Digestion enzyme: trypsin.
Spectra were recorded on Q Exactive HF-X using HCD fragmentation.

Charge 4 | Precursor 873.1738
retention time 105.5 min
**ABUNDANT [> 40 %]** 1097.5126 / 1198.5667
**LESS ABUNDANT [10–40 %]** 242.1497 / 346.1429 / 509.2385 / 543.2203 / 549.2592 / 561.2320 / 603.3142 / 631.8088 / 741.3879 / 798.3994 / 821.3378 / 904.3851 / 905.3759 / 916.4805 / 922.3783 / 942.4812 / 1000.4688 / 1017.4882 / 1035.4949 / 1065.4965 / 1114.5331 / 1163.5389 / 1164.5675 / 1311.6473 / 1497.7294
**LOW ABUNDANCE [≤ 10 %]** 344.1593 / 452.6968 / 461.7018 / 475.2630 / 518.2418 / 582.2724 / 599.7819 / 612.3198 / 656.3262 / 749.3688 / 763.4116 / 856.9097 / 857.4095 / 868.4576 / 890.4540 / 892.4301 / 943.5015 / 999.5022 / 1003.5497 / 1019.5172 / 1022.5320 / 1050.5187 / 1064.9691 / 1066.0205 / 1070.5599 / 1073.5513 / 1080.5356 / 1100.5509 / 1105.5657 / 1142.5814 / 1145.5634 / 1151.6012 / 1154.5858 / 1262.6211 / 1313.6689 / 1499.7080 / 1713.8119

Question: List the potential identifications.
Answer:
1. TM(+15.99)GPSAPYTLQVVDMVASQWLTPSDWHQTAR - 0.99

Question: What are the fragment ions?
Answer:
y4	475.26
y5 +H	612.32
y6 +W	798.40
y8 +SD	1000.47
y9 +P	1097.51
y9 2+	549.26
y10 +T	1198.57
y10 2+	599.78
y11 +L	1311.65
y11 2+	656.33
y12 +W	1497.73
y12 2+	749.37
y14 2+ +SQ	856.91
y15 2+ +A	892.43
y19 2+	1114.53
y23 3+	890.45
b6	561.23
b8 +PY	821.34
b10 +TL	1035.49
b11 +Q	1163.54
b12 +V	1262.62
b6-H2O	543.22
b9-H2O	904.39
b10-H2O	1017.49
b27-NH3 2+	1499.71
LQ internal	242.15
VDM internal	346.14
PYTLQ internal	603.31
y14 2+ 13C	857.41

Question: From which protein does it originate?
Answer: BC005685 protein (BC005685, Q99J11), residues 115 to 145.

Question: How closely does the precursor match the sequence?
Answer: The calculated m/z comes out at 873.1696, for an error of +4.8 ppm.

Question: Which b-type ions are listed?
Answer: b6, b8, b10, b11 and b12.